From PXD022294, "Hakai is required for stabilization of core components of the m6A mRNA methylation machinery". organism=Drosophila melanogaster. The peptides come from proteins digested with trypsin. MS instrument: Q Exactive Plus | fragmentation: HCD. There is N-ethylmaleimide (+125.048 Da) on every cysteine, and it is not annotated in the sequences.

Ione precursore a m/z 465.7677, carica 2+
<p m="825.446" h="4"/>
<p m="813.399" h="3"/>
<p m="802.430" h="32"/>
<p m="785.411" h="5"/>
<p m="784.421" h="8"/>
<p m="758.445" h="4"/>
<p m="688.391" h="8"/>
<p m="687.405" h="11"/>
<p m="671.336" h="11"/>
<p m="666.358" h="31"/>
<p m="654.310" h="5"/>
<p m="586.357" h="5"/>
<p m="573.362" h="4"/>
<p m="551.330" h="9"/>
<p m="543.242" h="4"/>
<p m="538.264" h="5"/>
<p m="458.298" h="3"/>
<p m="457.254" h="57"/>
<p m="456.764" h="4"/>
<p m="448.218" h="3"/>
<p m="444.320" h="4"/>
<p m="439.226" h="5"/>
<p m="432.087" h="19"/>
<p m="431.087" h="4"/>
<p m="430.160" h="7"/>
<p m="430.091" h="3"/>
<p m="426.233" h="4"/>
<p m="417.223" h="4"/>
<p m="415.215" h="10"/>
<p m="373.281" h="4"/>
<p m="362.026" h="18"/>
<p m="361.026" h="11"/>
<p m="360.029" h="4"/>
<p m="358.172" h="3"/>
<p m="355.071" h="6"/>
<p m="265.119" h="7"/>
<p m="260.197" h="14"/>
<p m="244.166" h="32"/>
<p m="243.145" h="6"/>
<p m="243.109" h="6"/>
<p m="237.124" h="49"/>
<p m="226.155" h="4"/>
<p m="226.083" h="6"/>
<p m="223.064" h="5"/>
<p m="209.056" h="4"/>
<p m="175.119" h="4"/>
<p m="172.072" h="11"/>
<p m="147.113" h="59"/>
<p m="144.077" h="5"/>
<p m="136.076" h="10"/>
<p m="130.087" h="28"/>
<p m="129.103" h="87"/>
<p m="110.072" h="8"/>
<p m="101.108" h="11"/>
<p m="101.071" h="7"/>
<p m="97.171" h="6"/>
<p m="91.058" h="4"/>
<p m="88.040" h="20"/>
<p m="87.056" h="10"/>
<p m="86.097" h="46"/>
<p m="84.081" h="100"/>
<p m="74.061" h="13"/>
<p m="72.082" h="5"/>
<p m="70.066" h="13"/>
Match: KNDEALLK
P(correct): 0.99
Mods: none | Chemical formula: C40H71N11O14 | Protein match: Protein purity of essence (poe, Q9VLT5) | Residues: 5262-5269 | Taxon: Drosophila melanogaster | Neutral mass: 929.521 Da | Stretches of unproven order: none
Annotation: 84.081 [immonium K-NH3], 86.097 [immonium L/I], 87.056 [immonium N], 88.040 [immonium D], 101.108 [a1], 129.103 [y1-H2O], 130.087 [y1-NH3], 147.113 [y1], 243.145 [b2], 260.197 [y2], 358.172 [b3], 373.281 [y3], 430.160 [internal-NDEA], 444.320 [y4], 456.764 [parent-H2O++], 457.254 [parent-NH3++], 573.362 [y5], 654.310 [b6-NH3], 671.336 [b6], 688.391 [y6], 784.421 [b7], 785.411 [y7-NH3], 802.430 [y7]
Likely co-fragmented peptide: NGATQTIPK, charge 2, m/z 465.26; its peaks: 172.072 [b2], 243.109 [b3], 244.166 [y2], 458.298 [y4], 586.357 [y5], 687.405 [y6], 758.445 [y7]